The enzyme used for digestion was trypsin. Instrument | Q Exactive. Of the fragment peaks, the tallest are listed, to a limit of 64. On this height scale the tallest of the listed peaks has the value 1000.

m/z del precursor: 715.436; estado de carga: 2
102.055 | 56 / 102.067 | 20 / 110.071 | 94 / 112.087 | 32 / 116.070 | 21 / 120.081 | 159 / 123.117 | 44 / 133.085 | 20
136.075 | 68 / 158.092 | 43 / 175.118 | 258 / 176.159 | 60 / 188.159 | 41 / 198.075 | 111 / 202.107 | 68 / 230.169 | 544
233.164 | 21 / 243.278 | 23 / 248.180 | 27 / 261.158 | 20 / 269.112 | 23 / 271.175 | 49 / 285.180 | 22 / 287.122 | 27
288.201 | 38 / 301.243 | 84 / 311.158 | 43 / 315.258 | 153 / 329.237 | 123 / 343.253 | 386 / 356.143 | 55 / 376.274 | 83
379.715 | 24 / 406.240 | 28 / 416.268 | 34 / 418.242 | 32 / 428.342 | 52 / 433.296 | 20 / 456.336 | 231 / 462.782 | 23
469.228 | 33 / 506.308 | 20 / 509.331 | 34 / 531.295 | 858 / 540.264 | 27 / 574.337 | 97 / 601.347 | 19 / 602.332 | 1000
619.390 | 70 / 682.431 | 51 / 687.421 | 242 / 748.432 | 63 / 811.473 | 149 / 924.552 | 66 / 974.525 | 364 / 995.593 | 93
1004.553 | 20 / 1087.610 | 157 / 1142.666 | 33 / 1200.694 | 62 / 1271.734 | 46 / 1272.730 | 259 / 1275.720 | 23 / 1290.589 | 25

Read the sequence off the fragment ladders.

In neutral form, the 2+ precursor at m/z 715.436 has a mass of 1428.857 Da.

With water plus a proton (19.018) as the starting point, the y ladder from the C-terminus reads:
y1 175.118: +156.100 = R
y2 288.201: +113.083 = L/I
y4 506.308: +218.107 = a gap that fits A + F (order open)
y5 619.390: +113.082 = L/I
y6 748.432: +129.042 = E
y8 974.525: +226.093 = a gap that fits E + P (order open)
y9 1087.610: +113.085 = L/I
Step from the last y ion to MH+: 342.25 = L/I with the terminal +229.16

b ions: N-terminus first, starting mass one proton (1.007):
b1 343.253: +342.246 = L/I with the terminal +229.16
b2 456.336: +113.083 = L/I
b4 682.431: +226.095 = a gap that fits E + P (order open)
b5 811.473: +129.042 = E
b6 924.552: +113.079 = L/I
b7 995.593: +71.041 = A
b8 1142.666: +147.073 = F
Whole peptide (MH+, less water) minus the last b ion: 269.19 = a gap that fits L/I + R (order open)

Putting the steps together: (tmt)-LL[226.095]ELAFLR. This is not a full sequence. L = Leu or Ile.

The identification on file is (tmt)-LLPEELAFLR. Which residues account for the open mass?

226.095 Da is PE, whose residues add up to 226.095.
Total: 1428.854 Da calculated, 1428.857 Da from the precursor.

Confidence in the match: near certain, 99%
Labelled peaks: 230.169 -> intact tag | 343.253 -> b1+ | 974.525 -> y8+ | 175.118 -> y1+ | 456.336 -> b2+ | 120.081 -> imm F | 1087.610 -> y9+ | 315.258 -> a1+ | 811.473 -> b5+ | 995.593 -> b7+ | 619.390 -> y5+ | 924.552 -> b6+ | 748.432 -> y6+ | 102.055 -> imm E | 356.143 -> int PEE | 428.342 -> a2+ | 682.431 -> b4+ | 271.175 -> y2-NH3+ | 158.092 -> y1-NH3+ | 288.201 -> y2+ | 469.228 -> int LPEE | 1142.666 -> b8+ | 112.087 -> imm R-NH3 | 418.242 -> y3-NH3+ | 540.264 -> int PEELA | 506.308 -> y4+